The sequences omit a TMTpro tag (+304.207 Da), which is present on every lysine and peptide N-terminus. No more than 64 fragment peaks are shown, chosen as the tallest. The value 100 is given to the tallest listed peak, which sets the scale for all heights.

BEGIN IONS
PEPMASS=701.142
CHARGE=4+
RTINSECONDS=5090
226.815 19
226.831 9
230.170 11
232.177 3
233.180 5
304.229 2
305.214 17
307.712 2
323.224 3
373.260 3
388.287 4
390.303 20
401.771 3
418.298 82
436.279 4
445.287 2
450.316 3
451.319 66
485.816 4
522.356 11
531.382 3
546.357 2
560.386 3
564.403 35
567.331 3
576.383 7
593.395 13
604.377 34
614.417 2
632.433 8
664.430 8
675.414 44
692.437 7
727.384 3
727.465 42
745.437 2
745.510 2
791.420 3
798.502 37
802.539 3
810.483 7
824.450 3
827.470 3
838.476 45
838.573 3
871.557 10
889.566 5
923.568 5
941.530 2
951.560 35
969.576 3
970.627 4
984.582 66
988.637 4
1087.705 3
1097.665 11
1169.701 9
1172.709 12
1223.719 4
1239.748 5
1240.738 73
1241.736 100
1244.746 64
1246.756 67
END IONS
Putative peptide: IITIGSVVGTMGNGGQANYAAAK (prob. 0.99)
Modifications: only the fixed ones
Calculated mass: 2800.5402 Da
Bond coverage: 13 of 22
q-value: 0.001
Measured neutral mass: 2800.539 Da
Order taken from the database: G9-A17, N18-Y19
Fragment ions: y1 at 451.319; y2 at 522.356; y3 at 593.395; y4 at 664.430; y6 at 941.530; b1 at 418.298; b2 at 531.382; b3 at 632.433; b4 at 745.510; b5 at 802.539; b6 at 889.566; b7 at 988.637; b8 at 1087.705; b3-H2O at 614.417; b6-H2O at 871.557; b7-H2O at 970.627; a1 at 390.303; cleaved tag at 305.214

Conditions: Digestion of the proteins employed trypsin. These spectra were measured on Orbitrap Fusion Lumos.